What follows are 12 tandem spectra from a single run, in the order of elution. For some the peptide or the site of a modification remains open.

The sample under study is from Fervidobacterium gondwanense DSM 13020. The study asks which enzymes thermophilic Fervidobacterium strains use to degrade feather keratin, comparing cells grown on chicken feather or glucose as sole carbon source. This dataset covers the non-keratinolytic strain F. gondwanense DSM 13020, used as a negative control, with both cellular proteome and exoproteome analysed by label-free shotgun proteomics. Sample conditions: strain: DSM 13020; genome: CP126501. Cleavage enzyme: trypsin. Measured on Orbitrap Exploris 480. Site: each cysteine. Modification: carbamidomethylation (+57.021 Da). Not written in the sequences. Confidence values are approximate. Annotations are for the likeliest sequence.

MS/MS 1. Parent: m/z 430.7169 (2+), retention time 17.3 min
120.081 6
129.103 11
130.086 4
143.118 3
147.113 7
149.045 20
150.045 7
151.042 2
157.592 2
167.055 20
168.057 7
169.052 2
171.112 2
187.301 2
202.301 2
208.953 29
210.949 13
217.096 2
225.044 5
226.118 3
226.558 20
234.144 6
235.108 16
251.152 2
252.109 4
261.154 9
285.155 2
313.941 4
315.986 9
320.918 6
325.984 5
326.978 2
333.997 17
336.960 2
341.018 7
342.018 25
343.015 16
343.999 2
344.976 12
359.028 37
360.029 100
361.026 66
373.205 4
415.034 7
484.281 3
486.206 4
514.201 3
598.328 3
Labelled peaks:
m/z 147.11: y_1 +K
m/z 234.14: y_2 +S
m/z 484.28: y_4 +HI
m/z 598.33: y_5 +N
m/z 373.21: y_6++ +F
m/z 514.20: b_4
m/z 129.10: y_1-H2O
m/z 130.09: y_1-NH3
m/z 235.11: a_2
m/z 486.21: a_4
m/z 120.08: imm F
Candidate: DFNHISK
Confidence: probable, 90%
Matched intensity: 12%
Order not shown by the fragments: none

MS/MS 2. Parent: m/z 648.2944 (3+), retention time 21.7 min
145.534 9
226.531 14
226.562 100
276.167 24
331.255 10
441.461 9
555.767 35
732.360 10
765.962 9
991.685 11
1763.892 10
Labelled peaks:
m/z 276.17: y_2 +TR
m/z 732.36: y_7
m/z 555.77: y_11++
Candidate: EGTINCGTPGSHGGNLDTR
Confidence: possible, 60%
Runners-up: none of these (possible, 40%)

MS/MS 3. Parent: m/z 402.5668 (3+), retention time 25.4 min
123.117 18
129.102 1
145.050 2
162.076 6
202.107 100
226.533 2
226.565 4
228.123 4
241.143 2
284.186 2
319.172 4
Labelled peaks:
m/z 319.17: y_3 +GSR
Candidate: KISIASSSIGSR
Confidence: possible, 60%
Runners-up: none of these (possible, 40%)

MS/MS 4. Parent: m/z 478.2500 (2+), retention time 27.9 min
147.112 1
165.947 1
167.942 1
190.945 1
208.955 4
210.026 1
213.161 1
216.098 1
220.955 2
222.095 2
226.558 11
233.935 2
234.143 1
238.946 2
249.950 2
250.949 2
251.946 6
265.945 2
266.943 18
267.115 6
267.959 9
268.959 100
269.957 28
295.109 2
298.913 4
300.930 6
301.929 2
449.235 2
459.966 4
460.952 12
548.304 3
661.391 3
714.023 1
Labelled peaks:
m/z 147.11: y_1 +K
m/z 234.14: y_2 +S
m/z 449.24: y_4 +SQ
m/z 548.30: y_5 +V
m/z 661.39: y_6 +I
m/z 295.11: b_2 +MY
m/z 267.12: a_2
Candidate: MYIVSQSK
Confidence: probable, 90%
Matched intensity: 7%
Order not shown by the fragments: M1-Y2, S5-Q6

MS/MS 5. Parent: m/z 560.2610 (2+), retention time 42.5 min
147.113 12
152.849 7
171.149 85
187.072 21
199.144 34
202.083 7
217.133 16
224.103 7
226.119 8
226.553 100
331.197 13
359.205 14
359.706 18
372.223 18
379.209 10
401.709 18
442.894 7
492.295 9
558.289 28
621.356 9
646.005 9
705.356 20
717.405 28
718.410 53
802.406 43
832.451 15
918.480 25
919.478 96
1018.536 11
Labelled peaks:
m/z 147.11: y_1 +K
m/z 372.22: y_4 +GPA
m/z 558.29: y_6 +GE
m/z 705.36: y_7 +F
m/z 802.41: y_8 +P
m/z 401.71: y_8++
m/z 187.07: b_2 +EG
m/z 226.12: internal GPA
Candidate: EGMPFGEGPAK
Confidence: confident, 99%
Matched intensity: 23%
Order not shown by the fragments: E1-G2, G6-E7, G8-A10
Probably mixed in: VVSNPQLGFR/2 at m/z 558.81, with b_2 199.14, y_3 379.21, y_4 492.30, y_6 717.41, y_8 918.48

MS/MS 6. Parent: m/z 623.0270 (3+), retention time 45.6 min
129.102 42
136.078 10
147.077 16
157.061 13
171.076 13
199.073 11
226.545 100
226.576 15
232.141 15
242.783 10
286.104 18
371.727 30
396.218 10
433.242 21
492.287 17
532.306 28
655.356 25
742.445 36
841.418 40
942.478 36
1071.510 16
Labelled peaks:
m/z 433.24: y_4
m/z 532.31: y_5 +V
m/z 742.45: y_7 +PL
m/z 371.73: y_7++
m/z 129.10: y_1-H2O
Candidate: KVPQVAVTSTNPLVTQGK
Confidence: possible, 60%
Runners-up: none of these (possible, 40%)

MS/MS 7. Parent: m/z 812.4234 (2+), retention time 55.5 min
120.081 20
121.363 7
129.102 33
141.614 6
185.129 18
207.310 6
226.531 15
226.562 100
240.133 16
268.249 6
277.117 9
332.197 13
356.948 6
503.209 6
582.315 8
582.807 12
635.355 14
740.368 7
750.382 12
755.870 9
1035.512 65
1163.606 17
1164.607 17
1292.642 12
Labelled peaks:
m/z 635.36: y_5
m/z 750.38: y_6 +D
m/z 1035.51: y_9 +GEV
m/z 1163.61: y_10 +K
m/z 582.32: y_10++
m/z 1292.64: y_11 +E
m/z 755.87: y_13++ +AF
m/z 185.13: b_2 +LA
m/z 332.20: b_3 +F
m/z 277.12: internal FE
m/z 120.08: imm F
m/z 1164.61: y_10 M+1
Candidate: LAFEKGEVDIYSPR
Confidence: confident, 99%
Matched intensity: 49%
Order not shown by the fragments: G6-V8, I10-R14

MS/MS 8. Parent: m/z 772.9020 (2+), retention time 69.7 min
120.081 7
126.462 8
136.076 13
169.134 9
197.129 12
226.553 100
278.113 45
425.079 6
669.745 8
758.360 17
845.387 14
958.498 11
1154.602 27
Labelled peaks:
m/z 758.36: y_7
m/z 845.39: y_8 +S
m/z 958.50: y_9 +L
m/z 1154.60: y_11 +PV
m/z 278.11: b_2 +YN
m/z 169.13: internal PV-CO
m/z 197.13: internal PV
m/z 136.08: imm Y
Candidate: YNLPVLSPVDNEGK
Confidence: probable, 90%
Matched intensity: 53%
Order not shown by the fragments: Y1-N2, P4-V5, P8-K14

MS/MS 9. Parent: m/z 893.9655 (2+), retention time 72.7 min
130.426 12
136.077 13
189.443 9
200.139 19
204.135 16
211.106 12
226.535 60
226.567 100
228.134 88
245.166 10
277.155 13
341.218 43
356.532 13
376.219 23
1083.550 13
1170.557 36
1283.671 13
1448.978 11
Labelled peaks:
m/z 204.14: y_2 +GK
m/z 376.22: y_4 +TA
m/z 1170.56: y_11
m/z 228.13: b_2 +IN
m/z 341.22: b_3 +L
m/z 211.11: b_2-NH3
m/z 200.14: a_2
m/z 277.16: internal LY
m/z 136.08: imm Y
Candidate: INLYISNETSYITAGK
Confidence: probable, 90%
Matched intensity: 52%
Order not shown by the fragments: I1-N2, Y4-I5, S6-I12, T13-A14, G15-K16

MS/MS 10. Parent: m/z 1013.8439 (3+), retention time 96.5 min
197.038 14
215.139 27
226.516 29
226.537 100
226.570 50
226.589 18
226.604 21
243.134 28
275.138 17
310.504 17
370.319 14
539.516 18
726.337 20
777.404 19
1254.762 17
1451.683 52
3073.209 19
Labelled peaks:
m/z 777.40: y_7
m/z 1451.68: y_13
m/z 726.34: y_13++
m/z 243.13: b_2 +EI
m/z 215.14: a_2
Candidate: EILPMTDKIVEFTAPEDGYITAIDTEK
Confidence: possible, 60%
Runners-up: none of these (possible, 40%)

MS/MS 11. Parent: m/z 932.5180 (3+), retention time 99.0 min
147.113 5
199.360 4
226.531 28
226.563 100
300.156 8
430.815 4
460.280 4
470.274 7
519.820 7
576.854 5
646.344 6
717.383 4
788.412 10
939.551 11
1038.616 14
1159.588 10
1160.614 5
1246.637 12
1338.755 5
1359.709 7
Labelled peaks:
m/z 147.11: y_1 +K
m/z 460.28: y_4 +IAE
m/z 646.34: y_6 +GE
m/z 717.38: y_7 +A
m/z 788.41: y_8 +A
m/z 1159.59: y_12
m/z 1246.64: y_13 +S
m/z 1359.71: y_14 +I
m/z 939.55: b_9
m/z 470.27: b_9++
m/z 1038.62: b_10 +V
m/z 519.82: b_10++
m/z 300.16: internal IGE
Candidate: LIDKEGVIAVIGEVISGNSIAAGEIAEK
Confidence: probable, 90%
Matched intensity: 42%
Order not shown by the fragments: L1-A9, I11-V14, G17-I20, G23-E24, I25-E27

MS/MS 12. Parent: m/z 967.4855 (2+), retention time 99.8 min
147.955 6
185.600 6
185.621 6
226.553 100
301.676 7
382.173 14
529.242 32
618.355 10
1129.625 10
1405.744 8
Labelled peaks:
m/z 1129.63: y_11
m/z 1405.74: y_13 +FE
m/z 382.17: b_4
m/z 529.24: b_5 +F
Candidate: [Gln->pyro-Glu]-QGVNFFENLNAVLGEATK
Confidence: possible, 60%
Runners-up: none of these (possible, 40%)